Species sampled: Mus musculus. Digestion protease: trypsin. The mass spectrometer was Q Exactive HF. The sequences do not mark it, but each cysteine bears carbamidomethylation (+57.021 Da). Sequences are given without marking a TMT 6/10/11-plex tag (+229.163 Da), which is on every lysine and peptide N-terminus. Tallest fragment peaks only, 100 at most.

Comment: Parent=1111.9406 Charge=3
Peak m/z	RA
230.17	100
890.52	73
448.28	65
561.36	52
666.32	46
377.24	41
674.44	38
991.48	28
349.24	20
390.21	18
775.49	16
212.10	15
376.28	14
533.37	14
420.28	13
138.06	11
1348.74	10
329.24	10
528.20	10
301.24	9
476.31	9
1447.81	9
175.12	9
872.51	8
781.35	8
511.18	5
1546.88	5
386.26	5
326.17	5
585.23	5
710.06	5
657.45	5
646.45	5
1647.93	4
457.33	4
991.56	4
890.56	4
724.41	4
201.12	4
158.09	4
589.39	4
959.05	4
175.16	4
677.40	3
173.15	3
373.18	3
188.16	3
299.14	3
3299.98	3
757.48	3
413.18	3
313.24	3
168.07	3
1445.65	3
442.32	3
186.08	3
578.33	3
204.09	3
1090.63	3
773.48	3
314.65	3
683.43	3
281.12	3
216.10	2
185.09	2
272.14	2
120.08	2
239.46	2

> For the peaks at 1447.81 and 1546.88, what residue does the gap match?
Gap 99.07: valine (V), residue mass 99.07.

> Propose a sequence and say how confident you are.
FAILTDPNSNDGLVTVVKPIDFETNR [firm]

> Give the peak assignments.
120.08 = imm(F); 158.09 = y1-NH3; 175.12 = y1; 201.12 = int. VT; 212.10 = int. PN; 216.10 = int. TN; 230.17 = cleaved tag; 272.14 = y2-NH3; 281.12 = int. PNS-H2O; 299.14 = int. PNS; 326.17 = int. PID; 349.24 = a1; 373.18 = y3-NH3; 377.24 = b1; 390.21 = y3; 413.18 = int. PNSN; 420.28 = a2; 448.28 = b2; 457.33 = int. VK; 528.20 = int. PNSND; 533.37 = a3; 561.36 = b3; 585.23 = int. PNSNDG; 646.45 = a4; 657.45 = int. TVVK; 666.32 = y5; 674.44 = b4; 683.43 = int. KPID; 724.41 = y10(2+); 757.48 = b5-H2O; 775.49 = b5; 781.35 = y6; 872.51 = b6-H2O; 890.52 = b6; 959.05 = y15(2+); 991.48 = y8; 1348.74 = y9; 1447.81 = y10; 1546.88 = y11; 1647.93 = y12